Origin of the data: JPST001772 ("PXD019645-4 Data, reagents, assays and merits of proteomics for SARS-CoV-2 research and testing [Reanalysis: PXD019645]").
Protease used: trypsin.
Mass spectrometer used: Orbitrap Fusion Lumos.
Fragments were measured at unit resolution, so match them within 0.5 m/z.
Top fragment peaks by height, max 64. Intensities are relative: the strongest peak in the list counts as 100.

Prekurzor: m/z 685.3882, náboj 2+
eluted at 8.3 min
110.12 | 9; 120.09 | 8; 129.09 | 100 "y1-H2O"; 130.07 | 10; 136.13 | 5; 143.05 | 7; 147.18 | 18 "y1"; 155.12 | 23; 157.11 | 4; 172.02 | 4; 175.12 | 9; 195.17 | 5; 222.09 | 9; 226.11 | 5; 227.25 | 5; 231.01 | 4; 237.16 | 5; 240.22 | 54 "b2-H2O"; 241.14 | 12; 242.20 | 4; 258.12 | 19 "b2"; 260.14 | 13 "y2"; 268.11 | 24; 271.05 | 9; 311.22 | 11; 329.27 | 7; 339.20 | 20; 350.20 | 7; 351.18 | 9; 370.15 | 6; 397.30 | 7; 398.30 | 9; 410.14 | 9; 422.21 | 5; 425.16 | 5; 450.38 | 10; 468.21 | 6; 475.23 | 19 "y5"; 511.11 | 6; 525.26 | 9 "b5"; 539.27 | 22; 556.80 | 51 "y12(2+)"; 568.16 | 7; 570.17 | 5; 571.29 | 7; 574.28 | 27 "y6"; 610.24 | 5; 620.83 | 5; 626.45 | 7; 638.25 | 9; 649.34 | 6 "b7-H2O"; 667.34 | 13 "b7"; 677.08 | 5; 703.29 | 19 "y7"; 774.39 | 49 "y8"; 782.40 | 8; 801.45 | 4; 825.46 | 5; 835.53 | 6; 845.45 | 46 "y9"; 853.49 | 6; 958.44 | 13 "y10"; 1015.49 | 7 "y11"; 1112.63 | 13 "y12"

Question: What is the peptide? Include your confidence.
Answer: KEPGLAAEVGSALK, probability 99%